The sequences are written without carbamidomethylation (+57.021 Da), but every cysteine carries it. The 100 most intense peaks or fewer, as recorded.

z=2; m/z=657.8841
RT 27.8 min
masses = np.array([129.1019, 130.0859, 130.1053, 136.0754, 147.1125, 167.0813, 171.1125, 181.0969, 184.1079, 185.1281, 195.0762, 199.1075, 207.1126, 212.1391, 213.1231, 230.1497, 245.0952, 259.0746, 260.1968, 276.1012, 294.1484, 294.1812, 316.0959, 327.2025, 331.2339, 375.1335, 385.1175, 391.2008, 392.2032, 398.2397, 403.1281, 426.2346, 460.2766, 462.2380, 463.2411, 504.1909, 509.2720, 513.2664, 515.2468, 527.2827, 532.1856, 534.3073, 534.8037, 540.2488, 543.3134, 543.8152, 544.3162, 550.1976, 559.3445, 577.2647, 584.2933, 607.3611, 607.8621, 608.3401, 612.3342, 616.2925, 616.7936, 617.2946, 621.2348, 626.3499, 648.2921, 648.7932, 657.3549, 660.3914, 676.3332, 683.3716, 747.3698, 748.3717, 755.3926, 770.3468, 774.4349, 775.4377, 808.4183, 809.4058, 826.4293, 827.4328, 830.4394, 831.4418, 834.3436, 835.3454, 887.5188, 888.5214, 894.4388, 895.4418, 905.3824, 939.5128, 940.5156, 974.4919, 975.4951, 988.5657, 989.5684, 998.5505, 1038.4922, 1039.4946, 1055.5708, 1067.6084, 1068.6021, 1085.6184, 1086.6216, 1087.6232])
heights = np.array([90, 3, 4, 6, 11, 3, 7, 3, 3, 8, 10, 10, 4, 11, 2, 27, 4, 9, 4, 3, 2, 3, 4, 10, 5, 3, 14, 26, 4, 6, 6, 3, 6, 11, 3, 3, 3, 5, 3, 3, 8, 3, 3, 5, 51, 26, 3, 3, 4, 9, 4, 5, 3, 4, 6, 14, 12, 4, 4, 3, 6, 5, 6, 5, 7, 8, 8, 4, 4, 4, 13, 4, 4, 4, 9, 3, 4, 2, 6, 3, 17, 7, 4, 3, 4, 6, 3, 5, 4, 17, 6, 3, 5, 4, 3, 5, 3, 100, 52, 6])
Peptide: TKPTLNTVEAIK (confidence 0.99)
Modifications: none | Molecular formula: C58H103N15O19 | Theoretical neutral mass: 1313.7555 Da | Explained intensity: 61% | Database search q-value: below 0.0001 | Observed mass: 1313.754 Da
Labelled peaks:
129.10 → y1-H2O
130.09 → y1-NH3
130.11 → y1-H2O isotope
147.11 → y1
171.11 → PT-CO internal
181.10 → PT-H2O internal
185.13 → AI internal
199.11 → PT internal
212.14 → b2-H2O
213.12 → b2-NH3
230.15 → b2
260.20 → y2
327.20 → b3
331.23 → y3
426.23 → PTLN internal
460.28 → y4
527.28 → PTLNT internal
534.31 → y10-H2O^2
543.31 → y10^2
543.82 → y10^2 isotope
544.32 → y10^2 2nd isotope
559.34 → y5
607.36 → y11^2
607.86 → y11^2 isotope
626.35 → PTLNTV internal
660.39 → y6
774.43 → y7
775.44 → y7 isotope
887.52 → y8
888.52 → y8 isotope
988.57 → y9
989.57 → y9 isotope
1055.57 → b10
1067.61 → y10-H2O
1085.62 → y10
1086.62 → y10 isotope
1087.62 → y10 2nd isotope
Probably co-isolated: QM[Oxidation]GSFAVDAPM[Oxidation]K/2 at m/z 657.30, with b2 276.10, y2 294.15, y3 391.20, y4 462.24, y5 577.26, y6 676.33, y7 747.37, y8 894.44, y10 1038.49

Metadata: The sample originates from Prevotella intermedia ATCC 25611 = DSM 20706. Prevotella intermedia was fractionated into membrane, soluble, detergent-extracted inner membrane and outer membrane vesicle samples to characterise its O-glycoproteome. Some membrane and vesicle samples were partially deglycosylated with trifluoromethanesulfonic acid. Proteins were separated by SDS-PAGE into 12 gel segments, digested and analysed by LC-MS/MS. Sample conditions: strain: ATCC 25611. Peptides were generated by digestion with trypsin. Instrument used: Orbitrap Fusion Lumos.